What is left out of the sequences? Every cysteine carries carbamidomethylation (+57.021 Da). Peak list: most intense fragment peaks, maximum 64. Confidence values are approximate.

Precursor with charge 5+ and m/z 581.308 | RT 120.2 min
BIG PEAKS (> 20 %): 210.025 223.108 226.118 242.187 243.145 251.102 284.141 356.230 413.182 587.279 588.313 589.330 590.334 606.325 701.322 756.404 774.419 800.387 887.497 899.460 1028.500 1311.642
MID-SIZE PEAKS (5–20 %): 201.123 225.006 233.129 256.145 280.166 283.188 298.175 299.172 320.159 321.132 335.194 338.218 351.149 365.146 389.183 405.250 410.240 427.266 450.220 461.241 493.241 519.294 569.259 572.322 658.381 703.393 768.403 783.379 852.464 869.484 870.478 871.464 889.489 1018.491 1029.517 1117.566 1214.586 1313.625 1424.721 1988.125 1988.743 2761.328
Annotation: 335.194 = y_3, 450.220 = y_4, 587.279 = y_5, 701.322 = y_6, 800.387 = y_7, 899.460 = y_8, 1028.500 = y_9, 1214.586 = y_10, 1311.642 = y_11, 1424.721 = y_12, 299.172 = b_3, 427.266 = b_4, 590.334 = b_5, 774.419 = b_7, 887.497 = b_8, 569.259 = y_5-H2O, 768.403 = y_13-NH3(2+), 410.240 = b_4-NH3, 572.322 = b_5-H2O, 756.404 = b_7-H2O, 869.484 = b_8-H2O, 870.478 = b_8-NH3, 201.123 = internal-SL, 223.108 = internal-SY-CO, 242.187 = internal-LK, 243.145 = internal-NK, 251.102 = internal-SY, 256.145 = internal-PW-CO, 280.166 = internal-PSL-H2O, 284.141 = internal-PW, 298.175 = internal-PSL, 356.230 = internal-NLK, 365.146 = internal-SYN, 405.250 = internal-LKY, 413.182 = internal-PWE, 461.241 = internal-YPSL, 493.241 = internal-SYNK, 519.294 = internal-NLKY
Sequence: ANLKYPSLVSYNKLPWEVVNHDSTK - 0.99
Molecular formula: C133H204N34O39; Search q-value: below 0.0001; Protein's organism: Leishmania tarentolae; Precursor neutral mass: 2901.504 Da; Residues the ladder does not order: A1-L3, P6-S7, V9-K13, S23-K25

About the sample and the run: Species listed for the study: Leishmania tarentolae and Trypanosoma cruzi cruzi. Protease: trypsin. How were the spectra acquired? On Q Exactive, using HCD.